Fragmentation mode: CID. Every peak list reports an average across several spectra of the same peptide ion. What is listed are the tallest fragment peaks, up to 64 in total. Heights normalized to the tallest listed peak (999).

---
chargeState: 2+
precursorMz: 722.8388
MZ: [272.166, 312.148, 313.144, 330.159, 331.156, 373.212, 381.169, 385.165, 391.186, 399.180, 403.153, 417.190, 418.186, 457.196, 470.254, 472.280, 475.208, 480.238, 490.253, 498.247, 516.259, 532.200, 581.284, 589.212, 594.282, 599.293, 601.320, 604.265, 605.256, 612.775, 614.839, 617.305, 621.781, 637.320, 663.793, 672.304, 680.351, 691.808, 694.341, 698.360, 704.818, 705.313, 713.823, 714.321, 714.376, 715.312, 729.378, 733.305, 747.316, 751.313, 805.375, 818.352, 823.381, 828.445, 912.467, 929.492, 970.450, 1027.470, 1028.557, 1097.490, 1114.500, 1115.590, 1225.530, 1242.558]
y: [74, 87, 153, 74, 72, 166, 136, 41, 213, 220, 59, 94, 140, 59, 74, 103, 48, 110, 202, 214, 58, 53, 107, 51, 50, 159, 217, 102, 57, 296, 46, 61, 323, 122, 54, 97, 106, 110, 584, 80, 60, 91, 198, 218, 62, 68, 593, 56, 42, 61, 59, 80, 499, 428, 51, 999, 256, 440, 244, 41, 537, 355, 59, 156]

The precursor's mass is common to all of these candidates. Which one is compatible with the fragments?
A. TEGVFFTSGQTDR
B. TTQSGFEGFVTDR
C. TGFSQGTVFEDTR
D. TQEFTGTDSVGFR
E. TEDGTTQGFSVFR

The answer is B, TTQSGFEGFVTDR.

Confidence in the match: 0.99
Matched peaks: 313.14 (b3-H2O), 331.16 (b3), 391.19 (y3), 418.19 (b4), 457.20 (b5-H2O), 475.21 (b5), 490.25 (y4), 604.27 (b6-H2O), 612.78 (y11-H2O++), 621.78 (y11++), 637.32 (y5), 663.79 (y12-NH3++), 672.30 (y12++), 694.34 (y6), 713.82 (parent-H2O++), 714.32 (parent-NH3++), 733.31 (b7-H2O), 751.31 (b7), 805.38 (y7-H2O), 823.38 (y7), 970.45 (y8), 1027.47 (y9), 1114.50 (y10), 1225.53 (y11-NH3), 1242.56 (y11)